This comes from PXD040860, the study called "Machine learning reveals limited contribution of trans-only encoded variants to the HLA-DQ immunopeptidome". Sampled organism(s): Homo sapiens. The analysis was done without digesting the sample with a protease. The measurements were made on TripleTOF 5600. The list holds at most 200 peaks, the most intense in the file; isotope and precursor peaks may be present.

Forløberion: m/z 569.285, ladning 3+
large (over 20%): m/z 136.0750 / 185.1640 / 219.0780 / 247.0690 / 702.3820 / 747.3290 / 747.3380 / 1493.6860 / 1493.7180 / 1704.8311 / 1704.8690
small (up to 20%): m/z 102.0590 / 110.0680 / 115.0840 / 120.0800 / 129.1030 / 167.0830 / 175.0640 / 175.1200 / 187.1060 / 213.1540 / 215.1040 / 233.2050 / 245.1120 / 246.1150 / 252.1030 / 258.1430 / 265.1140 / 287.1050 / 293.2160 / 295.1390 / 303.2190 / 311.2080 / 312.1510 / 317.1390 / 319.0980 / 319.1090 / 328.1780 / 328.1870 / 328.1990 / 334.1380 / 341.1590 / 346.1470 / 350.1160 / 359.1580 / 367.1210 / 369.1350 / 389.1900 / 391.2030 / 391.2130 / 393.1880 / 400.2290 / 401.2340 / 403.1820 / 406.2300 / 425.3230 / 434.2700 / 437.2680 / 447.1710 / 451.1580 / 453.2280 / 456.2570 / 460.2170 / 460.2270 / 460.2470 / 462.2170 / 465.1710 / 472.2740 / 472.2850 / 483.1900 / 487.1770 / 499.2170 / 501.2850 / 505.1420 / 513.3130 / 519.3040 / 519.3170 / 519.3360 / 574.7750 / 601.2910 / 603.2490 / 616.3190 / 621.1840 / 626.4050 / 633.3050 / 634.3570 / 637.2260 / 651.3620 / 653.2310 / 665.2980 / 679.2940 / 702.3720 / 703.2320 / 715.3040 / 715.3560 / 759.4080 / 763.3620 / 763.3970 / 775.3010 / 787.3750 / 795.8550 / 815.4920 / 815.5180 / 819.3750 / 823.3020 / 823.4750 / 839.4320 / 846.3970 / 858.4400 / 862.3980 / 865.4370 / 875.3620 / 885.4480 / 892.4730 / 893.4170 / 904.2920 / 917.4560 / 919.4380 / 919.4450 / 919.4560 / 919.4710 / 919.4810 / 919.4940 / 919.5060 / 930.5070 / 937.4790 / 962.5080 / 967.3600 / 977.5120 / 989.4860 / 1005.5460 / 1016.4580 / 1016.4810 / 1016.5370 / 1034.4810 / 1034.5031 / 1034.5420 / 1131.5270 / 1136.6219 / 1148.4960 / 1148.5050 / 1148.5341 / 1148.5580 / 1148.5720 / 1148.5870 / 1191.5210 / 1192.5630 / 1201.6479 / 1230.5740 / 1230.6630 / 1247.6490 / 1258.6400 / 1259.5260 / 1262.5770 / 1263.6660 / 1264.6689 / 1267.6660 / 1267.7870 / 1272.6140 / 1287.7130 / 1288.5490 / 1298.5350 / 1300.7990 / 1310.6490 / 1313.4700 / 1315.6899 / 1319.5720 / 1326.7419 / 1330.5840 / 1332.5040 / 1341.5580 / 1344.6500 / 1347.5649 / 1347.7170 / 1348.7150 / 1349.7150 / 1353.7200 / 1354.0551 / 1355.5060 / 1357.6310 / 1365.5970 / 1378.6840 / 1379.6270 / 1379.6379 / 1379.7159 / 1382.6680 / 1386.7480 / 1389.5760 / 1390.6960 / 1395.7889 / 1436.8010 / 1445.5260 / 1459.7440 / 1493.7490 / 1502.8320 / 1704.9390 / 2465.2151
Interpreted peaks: y3 = 406.2300; y4 = 519.3040; y5 = 634.3570; y6 = 763.3620; y8 = 919.4710; y8^2 = 460.2470; y9 = 1034.5031; y10 = 1148.5341; y10^2 = 574.7750; y11 = 1247.6490; y12 = 1378.6840; y12^3 = 460.2270; y13 = 1493.6860; y13^2 = 747.3380; b2 = 213.1540; b3 = 328.1870; b7 = 787.3750; y1-18 = 129.1030; y3-17 = 389.1900; y5-18 = 616.3190; y9-18 = 1016.4810; y10-17 = 1131.5270; y11-17 = 1230.5740; a2 = 185.1640; internal NDG = 287.1050; internal VDM = 346.1470
Putative IDs:
1) LVDMVNDGVEDLRCK: secure
Modified residues: none
Elemental formula: C70H120N20O25S2
Calculated mass: 1704.8175 Da
Intensity explained: 27%
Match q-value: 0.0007
Protein match: Glutathione S-transferase P (GSTP1, P09211)
Species: Homo sapiens
Order not shown by the fragments: L1-V2, G8-V9, R13-K15